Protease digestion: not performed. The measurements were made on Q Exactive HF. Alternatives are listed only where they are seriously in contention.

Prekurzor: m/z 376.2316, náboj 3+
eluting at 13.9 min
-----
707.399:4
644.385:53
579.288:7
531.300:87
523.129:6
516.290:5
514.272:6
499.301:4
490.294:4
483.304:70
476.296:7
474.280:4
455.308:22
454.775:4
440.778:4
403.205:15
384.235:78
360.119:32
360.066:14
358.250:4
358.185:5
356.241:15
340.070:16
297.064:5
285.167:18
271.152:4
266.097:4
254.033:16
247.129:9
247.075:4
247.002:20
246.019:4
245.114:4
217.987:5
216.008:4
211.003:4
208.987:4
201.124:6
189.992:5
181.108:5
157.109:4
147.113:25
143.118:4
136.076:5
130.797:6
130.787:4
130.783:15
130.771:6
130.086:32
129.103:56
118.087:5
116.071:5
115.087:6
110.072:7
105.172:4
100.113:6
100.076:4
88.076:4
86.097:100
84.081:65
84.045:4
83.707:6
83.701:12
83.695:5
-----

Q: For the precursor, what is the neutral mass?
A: Computed: 1125.673 Da. Method: (m/z − 1.00728) × 3.

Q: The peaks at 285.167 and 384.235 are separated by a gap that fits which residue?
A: Observed 99.068, residue mass 99.068, matched to valine (V).

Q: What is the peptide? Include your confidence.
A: RQVVIGGRNK 99%

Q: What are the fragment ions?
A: imm. Q-NH3 at 84.045, imm. K-NH3 at 84.081, imm. L/I at 86.097, y1-H2O at 129.103, y1-NH3 at 130.086, y1 at 147.113, internal RN at 271.152, b2 at 285.167, a3 at 356.241, b3 at 384.235, a4 at 455.308, y4 at 474.280, b4 at 483.304, y5-NH3 at 514.272, y5 at 531.300, y6 at 644.385

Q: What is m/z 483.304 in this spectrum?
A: m/z 483.304 represents b4, namely the first 4 residues (RQVV), charge 1+.

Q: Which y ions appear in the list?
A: y1, y4, y5 and y6.